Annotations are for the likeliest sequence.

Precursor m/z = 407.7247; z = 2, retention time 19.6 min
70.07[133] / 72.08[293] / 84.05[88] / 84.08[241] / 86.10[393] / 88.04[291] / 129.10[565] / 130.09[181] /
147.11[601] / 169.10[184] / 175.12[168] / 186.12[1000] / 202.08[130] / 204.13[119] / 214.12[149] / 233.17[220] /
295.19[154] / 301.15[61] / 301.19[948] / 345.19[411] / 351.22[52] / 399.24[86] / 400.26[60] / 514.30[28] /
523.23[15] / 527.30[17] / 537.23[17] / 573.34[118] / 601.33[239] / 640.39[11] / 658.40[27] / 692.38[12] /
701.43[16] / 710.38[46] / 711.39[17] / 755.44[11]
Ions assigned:
* 70.07 = imm. P
* 72.08 = imm. V
* 84.08 = imm. K-NH3
* 129.10 = y1-H2O
* 130.09 = y1-NH3
* 147.11 = y1
* 186.12 = a2
* 202.08 = internal SN
* 204.13 = y2
* 214.12 = b2
* 301.15 = b3
* 301.19 = y3
* 400.26 = y4
* 514.30 = y5
* 601.33 = y6
Peptide candidates:
1. NVSNVPGK (99%)
Modified residues: none; Monoisotopic mass: 813.4345 Da; Bonds covered: 6 of 7; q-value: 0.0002; Species: Mus musculus; Precursor neutral mass: 813.435 Da; Stretches of unproven order: N1-V2

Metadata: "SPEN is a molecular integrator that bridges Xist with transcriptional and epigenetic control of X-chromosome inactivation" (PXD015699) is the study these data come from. The sample derives from Mus musculus. Conditions of this sample: material: nuclear extract; extract: GFP-trap immunoprecipitate. Proteolysis was carried out with trypsin. Run on Q Exactive HF-X, fragmented with HCD.